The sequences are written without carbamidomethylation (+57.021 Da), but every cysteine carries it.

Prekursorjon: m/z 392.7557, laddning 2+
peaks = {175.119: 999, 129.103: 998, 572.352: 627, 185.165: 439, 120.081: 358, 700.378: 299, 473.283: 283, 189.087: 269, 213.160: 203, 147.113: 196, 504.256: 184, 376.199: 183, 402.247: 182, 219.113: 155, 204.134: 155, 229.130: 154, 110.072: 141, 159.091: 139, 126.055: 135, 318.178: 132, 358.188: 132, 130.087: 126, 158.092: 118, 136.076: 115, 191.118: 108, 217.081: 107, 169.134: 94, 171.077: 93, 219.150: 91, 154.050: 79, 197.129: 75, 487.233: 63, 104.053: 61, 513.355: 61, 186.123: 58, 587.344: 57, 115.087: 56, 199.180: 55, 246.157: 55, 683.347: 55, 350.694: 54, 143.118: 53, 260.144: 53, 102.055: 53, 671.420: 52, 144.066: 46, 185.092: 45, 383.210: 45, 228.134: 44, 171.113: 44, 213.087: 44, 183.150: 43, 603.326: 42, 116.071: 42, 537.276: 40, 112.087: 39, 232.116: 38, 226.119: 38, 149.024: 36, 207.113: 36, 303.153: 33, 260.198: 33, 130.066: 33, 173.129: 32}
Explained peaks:
| m/z | ion |
|---|---|
| 175.12 | y1 |
| 246.16 | y2 |
| 402.25 | y4 |
| 473.28 | y5 |
| 572.35 | y6 |
| 671.42 | y7 |
| 213.16 | b2 |
| 158.09 | y1-NH3 |
| 229.13 | y2-NH3 |
| 185.17 | a2 |
| 228.13 | int VAG |
| 112.09 | R-NH3 immonium |
Rank 1: LVVAGVAR 99%
Mods: none | Formula: C35H65N11O9 | Theoretical neutral mass: 783.4967 Da | Precursor error: +0.2 ppm | Backbone bonds with an ion: 6 of 7 | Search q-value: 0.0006 | From protein: Periplasmic linker protein, putative (VC_1674, Q9KRG8) | Species: Vibrio cholerae | Precursor neutral mass: 783.497 Da
Likely also present: SEMKPVWNGK (3+), giving y1 147.11, y2 204.13, b2 217.08, y3 318.18, y4 504.26, y5 603.33, y6 700.38

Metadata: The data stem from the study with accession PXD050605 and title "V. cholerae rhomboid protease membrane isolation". Taxon: Vibrio cholerae O1 biovar El Tor str. N16961. Experimental condition: strain: N16961; material: membrane fraction; fraction: gel band 10. Digestion: trypsin. The data come from Orbitrap Fusion Lumos.